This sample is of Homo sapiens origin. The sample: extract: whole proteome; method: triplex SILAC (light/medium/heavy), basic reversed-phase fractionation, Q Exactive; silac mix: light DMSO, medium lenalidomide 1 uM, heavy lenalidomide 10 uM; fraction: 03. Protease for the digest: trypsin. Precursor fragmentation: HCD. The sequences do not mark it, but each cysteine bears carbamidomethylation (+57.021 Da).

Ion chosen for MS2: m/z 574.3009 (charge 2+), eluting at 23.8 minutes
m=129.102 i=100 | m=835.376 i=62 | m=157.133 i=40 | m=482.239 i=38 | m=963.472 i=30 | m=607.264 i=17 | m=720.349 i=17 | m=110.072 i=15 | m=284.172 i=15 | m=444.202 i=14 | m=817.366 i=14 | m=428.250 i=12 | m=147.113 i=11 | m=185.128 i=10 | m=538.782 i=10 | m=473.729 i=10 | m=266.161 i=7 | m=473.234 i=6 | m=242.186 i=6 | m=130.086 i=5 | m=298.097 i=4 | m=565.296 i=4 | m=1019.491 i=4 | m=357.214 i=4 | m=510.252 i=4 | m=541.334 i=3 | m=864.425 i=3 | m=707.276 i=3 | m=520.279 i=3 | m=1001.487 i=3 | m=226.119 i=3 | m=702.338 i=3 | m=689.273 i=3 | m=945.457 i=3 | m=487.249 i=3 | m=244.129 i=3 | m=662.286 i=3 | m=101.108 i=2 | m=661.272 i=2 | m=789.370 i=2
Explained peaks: {"147.113": "y1 +K", "284.172": "y2 +H", "444.202": "y3 +C", "607.264": "y4 +Y", "720.349": "y5 +L", "835.376": "y6 +D", "963.472": "y7 +K", "482.239": "y7²⁺", "538.782": "y8²⁺ +L", "185.128": "b2 +AL", "428.250": "b4 +KD", "541.334": "b5 +L", "864.425": "b7 +YC", "1001.487": "b8 +H", "129.102": "y1-H2O", "130.086": "y1-NH3", "266.161": "y2-H2O", "817.366": "y6-H2O", "945.457": "y7-H2O", "473.234": "y7-H2O²⁺", "473.729": "y7-NH3²⁺", "157.133": "a2", "565.296": "precursor-H2O²⁺", "242.186": "internal-LK", "244.129": "internal-KD", "298.097": "internal-CH", "357.214": "internal-LKD", "520.279": "internal-KDLY", "101.108": "imm(K)", "110.072": "imm(H)"}
Leading candidate: ALKDLYCHK (prob. 0.99)
PTMs: only the fixed ones | Molecular formula: C51H82N14O14S | Monoisotopic mass: 1146.5856 Da | Precursor error: +1.5 ppm | Intensity explained: 94% | Residues whose order the peaks leave open: none